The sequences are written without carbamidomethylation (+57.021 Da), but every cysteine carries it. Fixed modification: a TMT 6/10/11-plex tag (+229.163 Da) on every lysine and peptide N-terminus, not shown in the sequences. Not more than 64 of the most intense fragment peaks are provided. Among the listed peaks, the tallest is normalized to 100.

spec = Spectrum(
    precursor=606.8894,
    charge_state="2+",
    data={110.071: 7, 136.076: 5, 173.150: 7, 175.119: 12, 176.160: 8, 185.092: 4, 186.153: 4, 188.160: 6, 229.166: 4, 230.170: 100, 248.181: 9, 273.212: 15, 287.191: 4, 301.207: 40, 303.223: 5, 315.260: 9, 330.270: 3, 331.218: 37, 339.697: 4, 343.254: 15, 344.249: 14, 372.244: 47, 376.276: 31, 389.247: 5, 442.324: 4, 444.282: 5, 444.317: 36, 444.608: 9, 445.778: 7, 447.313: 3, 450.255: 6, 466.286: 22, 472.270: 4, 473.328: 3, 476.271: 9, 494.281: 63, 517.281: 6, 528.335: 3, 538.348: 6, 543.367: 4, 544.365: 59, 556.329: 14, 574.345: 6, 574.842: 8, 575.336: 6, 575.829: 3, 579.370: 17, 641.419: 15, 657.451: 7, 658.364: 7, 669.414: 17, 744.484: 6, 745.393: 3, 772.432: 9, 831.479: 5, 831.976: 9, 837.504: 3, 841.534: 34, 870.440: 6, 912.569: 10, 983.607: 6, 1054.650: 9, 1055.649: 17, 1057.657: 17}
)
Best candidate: AAPSLPAK [0.99]
Monoisotopic mass: 1211.7644 Da
Precursor mass error: -0.1 ppm
Share of listed intensity explained: 48%
Backbone bonds with an ion: 7 of 7
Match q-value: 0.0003
Annotated peaks: 376.276 [y1], 447.313 [y2], 544.365 [y3], 657.451 [y4], 744.484 [y5], 841.534 [y6], 912.569 [y7], 301.207 [b1], 372.244 [b2], 556.329 [b4], 669.414 [b5], 837.504 [b7], 273.212 [a1], 344.249 [a2], 528.335 [a4], 641.419 [a5], 230.170 [intact tag]

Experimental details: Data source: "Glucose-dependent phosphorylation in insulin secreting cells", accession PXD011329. Organism: Rattus norvegicus. Digestion: trypsin. The instrument used was LTQ Orbitrap Elite.